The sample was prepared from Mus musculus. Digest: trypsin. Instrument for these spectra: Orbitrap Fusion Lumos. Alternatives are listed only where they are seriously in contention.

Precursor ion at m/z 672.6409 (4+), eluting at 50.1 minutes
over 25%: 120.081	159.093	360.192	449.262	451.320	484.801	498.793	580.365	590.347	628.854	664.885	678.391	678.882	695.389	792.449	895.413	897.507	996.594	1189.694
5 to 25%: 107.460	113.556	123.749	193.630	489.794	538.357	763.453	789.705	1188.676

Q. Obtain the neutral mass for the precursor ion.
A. Multiplying (m/z − 1.00728) by 4 gives a neutral mass of 2686.534 Da.

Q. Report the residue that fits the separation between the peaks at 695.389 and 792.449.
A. The observed gap, 97.060, agrees with the residue mass of proline (P), 97.053.

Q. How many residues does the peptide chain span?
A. Its length is 19 residues.

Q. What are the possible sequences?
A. [TMTpro]-GIDIHGVPYVINVTLPDEK[TMTpro] (confident)

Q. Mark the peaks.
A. 360.192 (internal VPY) | 449.262 (b6++) | 451.320 (y1) | 489.794 (b7-H2O++) | 498.793 (b7++) | 580.365 (y2) | 590.347 (b3) | 628.854 (b9++) | 678.391 (b10++) | 695.389 (y3) | 792.449 (y4) | 897.507 (b6) | 996.594 (b7)

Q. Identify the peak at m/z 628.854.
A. That peak, m/z 628.854, is b9++: the first 9 residues (GIDIHGVPY), charge 2+.